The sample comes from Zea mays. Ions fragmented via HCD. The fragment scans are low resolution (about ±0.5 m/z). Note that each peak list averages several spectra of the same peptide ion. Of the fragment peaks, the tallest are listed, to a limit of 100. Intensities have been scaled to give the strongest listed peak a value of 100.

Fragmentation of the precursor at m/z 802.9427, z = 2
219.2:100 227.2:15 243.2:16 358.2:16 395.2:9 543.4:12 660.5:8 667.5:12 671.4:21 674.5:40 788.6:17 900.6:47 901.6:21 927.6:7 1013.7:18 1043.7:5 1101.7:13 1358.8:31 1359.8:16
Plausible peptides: {"FVEESILLLEEVGK": "90%"}
Modifications: none | Molecular formula: C74H121N15O24 | Monoisotopic mass: 1603.8709 Da | Intensity explained: 71% | Residues the ladder does not order: F1-V2, E3-S5, L9-K14
Interpreted peaks:
- 219.2: a2
- 358.2: b3-18
- 543.4: y5-18
- 674.5: y6
- 900.6: y8
- 901.6: y8 isotope
- 1013.7: y9
- 1358.8: y12
- 1359.8: y12 isotope